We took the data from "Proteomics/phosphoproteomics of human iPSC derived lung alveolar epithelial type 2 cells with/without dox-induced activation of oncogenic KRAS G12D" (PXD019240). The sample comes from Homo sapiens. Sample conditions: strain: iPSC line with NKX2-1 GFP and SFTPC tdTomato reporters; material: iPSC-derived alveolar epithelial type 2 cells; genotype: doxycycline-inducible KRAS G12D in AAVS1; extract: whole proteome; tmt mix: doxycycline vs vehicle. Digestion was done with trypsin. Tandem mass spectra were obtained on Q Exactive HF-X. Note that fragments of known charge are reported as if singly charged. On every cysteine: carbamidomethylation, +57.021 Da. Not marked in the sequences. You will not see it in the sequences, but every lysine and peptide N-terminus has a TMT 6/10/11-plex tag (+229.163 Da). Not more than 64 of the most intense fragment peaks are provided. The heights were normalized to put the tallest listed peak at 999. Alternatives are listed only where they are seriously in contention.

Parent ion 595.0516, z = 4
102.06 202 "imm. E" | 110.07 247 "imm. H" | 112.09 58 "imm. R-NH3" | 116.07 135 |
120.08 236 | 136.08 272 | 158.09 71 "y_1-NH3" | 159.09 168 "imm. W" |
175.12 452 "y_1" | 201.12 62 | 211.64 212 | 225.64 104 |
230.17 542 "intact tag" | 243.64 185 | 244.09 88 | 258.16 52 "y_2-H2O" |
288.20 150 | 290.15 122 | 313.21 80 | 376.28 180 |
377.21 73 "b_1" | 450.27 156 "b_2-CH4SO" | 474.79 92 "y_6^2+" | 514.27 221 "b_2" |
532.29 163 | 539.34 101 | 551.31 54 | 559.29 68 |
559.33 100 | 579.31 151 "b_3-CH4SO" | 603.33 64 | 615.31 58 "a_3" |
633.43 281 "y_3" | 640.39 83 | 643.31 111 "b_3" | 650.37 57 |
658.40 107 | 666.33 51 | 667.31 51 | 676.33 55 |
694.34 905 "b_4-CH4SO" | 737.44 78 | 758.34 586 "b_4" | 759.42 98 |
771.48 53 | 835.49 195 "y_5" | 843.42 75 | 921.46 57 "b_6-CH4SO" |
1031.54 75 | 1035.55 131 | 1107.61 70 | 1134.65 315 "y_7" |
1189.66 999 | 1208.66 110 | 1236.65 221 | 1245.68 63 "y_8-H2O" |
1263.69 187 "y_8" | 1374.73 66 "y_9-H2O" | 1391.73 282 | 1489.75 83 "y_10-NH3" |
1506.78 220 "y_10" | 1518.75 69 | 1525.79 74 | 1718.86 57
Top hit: M(+15.99)HEDINEEWISDKTR, 0.99
Modified residues: oxidation on M1; Chemical formula: C96[13C]8H163N25[15N]2O34S; Calculated mass: 2376.1786 Da; Error: -0.5 ppm; Explained intensity: 52%; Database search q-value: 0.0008; Taxon: Homo sapiens; Measured neutral mass: 2376.177 Da; Order not fixed by the main ion series: N6-E7, S11-D12, K13-T14